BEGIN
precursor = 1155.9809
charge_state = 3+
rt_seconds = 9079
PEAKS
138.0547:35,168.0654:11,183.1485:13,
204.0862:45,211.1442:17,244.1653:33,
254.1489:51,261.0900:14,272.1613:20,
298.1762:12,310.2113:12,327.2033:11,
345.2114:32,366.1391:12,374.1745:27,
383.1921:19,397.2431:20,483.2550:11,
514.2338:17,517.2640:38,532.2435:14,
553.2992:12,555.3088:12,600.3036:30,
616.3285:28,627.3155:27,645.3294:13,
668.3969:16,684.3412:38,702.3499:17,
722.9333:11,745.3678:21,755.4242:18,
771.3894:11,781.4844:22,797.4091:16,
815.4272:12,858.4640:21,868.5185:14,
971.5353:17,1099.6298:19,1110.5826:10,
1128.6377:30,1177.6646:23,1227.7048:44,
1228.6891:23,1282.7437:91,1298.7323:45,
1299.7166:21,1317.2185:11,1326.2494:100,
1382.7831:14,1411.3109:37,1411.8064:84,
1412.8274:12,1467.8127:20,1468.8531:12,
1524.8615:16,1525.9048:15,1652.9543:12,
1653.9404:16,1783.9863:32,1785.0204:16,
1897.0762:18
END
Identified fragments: 183.1485 -> internal PI-CO, 211.1442 -> internal PI, 244.1653 -> y2, 254.1489 -> b3-H2O, 261.0900 -> internal ME, 272.1613 -> b3, 298.1762 -> internal ISP, 310.2113 -> internal PIV, 327.2033 -> y3-H2O, 345.2114 -> y3, 374.1745 -> internal LME, 397.2431 -> internal SPIV, 514.2338 -> b5-H2O, 517.2640 -> y5, 532.2435 -> b5, 555.3088 -> internal PIVTSG, 616.3285 -> y6, 627.3155 -> b6-H2O, 645.3294 -> b6, 684.3412 -> b7-H2O, 702.3499 -> b7, 745.3678 -> y7, 797.4091 -> b8-H2O, 815.4272 -> b8, 858.4640 -> y8, 971.5353 -> y9, 1099.6298 -> y10, 1177.6646 -> y23(2+), 1227.7048 -> y12, 1282.7437 -> y25(2+), 1298.7323 -> y13, 1326.2494 -> y26(2+), 1382.7831 -> y27(2+), 1411.3109 -> y28(2+), 1411.8064 -> y14, 1652.9543 -> y16, 1783.9863 -> y17, 1897.0762 -> y18
Call: GTLMELGISPIVTSGLIMQLLAGAKIIEVGDTPK
How sure: firm
Mods: none | Elemental formula: C155H269N37O47S2 | Monoisotopic mass: 3464.9238 Da | Mass error: -0.8 ppm | Neutral mass: 3464.921 Da

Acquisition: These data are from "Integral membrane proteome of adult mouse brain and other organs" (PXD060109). The material is from Mus musculus. Conditions of this sample: genotype: wild type; material: spleen; extract: integral membrane fraction (carbonate-extracted); time: adult. Proteolysis was carried out with trypsin.